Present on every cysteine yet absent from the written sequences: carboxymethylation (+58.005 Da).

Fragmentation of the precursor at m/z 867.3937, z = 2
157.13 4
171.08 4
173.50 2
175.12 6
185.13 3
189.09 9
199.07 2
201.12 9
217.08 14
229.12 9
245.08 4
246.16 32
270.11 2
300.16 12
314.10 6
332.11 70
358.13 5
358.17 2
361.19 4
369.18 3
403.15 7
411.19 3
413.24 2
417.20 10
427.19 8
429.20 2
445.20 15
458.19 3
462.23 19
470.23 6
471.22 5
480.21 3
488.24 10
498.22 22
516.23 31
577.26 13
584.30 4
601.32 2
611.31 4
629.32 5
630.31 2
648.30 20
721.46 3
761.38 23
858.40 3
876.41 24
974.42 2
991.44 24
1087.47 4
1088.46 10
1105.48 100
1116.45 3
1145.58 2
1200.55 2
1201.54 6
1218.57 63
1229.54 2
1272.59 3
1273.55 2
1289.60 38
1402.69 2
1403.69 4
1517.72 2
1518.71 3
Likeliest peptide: SEDLAINDDLADTDAR [0.99]
Theoretical neutral mass: 1732.7752 Da
Precursor mass error: -1.3 ppm
Explained intensity: 92%
Backbone bonds with an ion: 14 of 15
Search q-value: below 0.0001
Neutral mass: 1732.773 Da
Order taken from the database: S1-E2
Annotated peaks: int LA-CO = 157.13 | y_1 = 175.12 | int LA = 185.13 | a_2 = 189.09 | b_2-H2O = 199.07 | int DL-CO = 201.12 | b_2 = 217.08 | int DL = 229.12 | int ED = 245.08 | y_2 = 246.16 | int DLA = 300.16 | b_3-H2O = 314.10 | b_3 = 332.11 | y_3 = 361.19 | int ADTD = 403.15 | int DLAI = 413.24 | a_4 = 417.20 | b_4-H2O = 427.19 | int EDLA = 429.20 | b_4 = 445.20 | int INDD = 458.19 | y_4 = 462.23 | a_5 = 488.24 | b_5-H2O = 498.22 | b_5 = 516.23 | y_5 = 577.26 | a_6 = 601.32 | b_6-H2O = 611.31 | b_6 = 629.32 | y_6 = 648.30 | y_7 = 761.38 | y_8 = 876.41 | y_9 = 991.44 | y_10-H2O = 1087.47 | y_10-NH3 = 1088.46 | y_10 = 1105.48 | y_11-H2O = 1200.55 | y_11-NH3 = 1201.54 | y_11 = 1218.57 | y_12 = 1289.60 | y_13 = 1402.69 | y_13 13C = 1403.69 | y_14 = 1517.72 | y_14 13C = 1518.71

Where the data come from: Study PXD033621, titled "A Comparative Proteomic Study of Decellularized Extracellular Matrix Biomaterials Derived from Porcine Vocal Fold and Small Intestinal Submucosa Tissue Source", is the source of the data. Material from Sus scrofa was analysed. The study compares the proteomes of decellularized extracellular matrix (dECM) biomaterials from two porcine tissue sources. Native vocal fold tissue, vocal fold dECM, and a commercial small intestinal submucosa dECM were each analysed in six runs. Conditions of this sample: material: vocal fold; treatment: decellularized. Proteins were subjected to digestion with trypsin. MS instrument: Orbitrap Fusion.